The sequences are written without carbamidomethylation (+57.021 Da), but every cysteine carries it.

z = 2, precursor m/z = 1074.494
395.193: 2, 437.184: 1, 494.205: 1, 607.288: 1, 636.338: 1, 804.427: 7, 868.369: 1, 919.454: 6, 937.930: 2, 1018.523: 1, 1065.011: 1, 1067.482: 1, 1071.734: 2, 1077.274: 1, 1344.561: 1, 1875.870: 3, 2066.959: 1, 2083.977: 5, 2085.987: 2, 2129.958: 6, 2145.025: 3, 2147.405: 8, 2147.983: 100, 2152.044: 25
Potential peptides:
- LCYGLNM[Oxidation]DFVDPAQITM[Oxidation]K, probability 0.90
Modified residues: oxidation on M7 and oxidation on M17; Calculated mass: 2146.9737 Da; Cleavages seen: 10 of 17; Protein match: Ribonucleoside-diphosphate reductase large subunit (Rrm1, P07742); Position in protein: 25-42; Species: Mus musculus; Neutral mass: 2146.973 Da; Residues whose order the peaks leave open: L1-C2, N6-M7, D8-F9, P12-A13, Q14-I15, T16-K18
Peak assignments:
395.193: 2 (y3), 437.184: 1 (b3), 494.205: 1 (b4), 607.288: 1 (b5), 636.338: 1 (y5), 804.427: 7 (y7), 868.369: 1 (b7), 919.454: 6 (y8), 937.930: 2 (y16(2+)), 1018.523: 1 (y9), 1065.011: 1 (unknown), 1067.482: 1 (unknown), 1071.734: 2 (unknown), 1077.274: 1 (unknown), 1344.561: 1 (b11), 1875.870: 3 (unknown), 2066.959: 1 (unknown), 2083.977: 5 (unknown), 2085.987: 2 (unknown), 2129.958: 6 (unknown), 2145.025: 3 (unknown), 2147.405: 8 (unknown), 2147.983: 100 (precursor), 2152.044: 25 (unknown)

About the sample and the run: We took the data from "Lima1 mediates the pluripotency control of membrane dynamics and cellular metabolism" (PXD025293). Taxonomy: Mus musculus. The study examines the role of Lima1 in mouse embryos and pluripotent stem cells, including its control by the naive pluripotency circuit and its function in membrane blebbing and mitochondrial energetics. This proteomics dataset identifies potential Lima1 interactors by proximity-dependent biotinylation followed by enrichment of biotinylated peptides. The sample: treatment: proximity-dependent biotinylation of Lima1 interactors; extract: anti-biotin antibody enrichment of biotinylated peptides. Proteins were proteolysed with trypsin. The mass spectrometer was timsTOF Pro. Note that fragments of known charge are reported as if singly charged.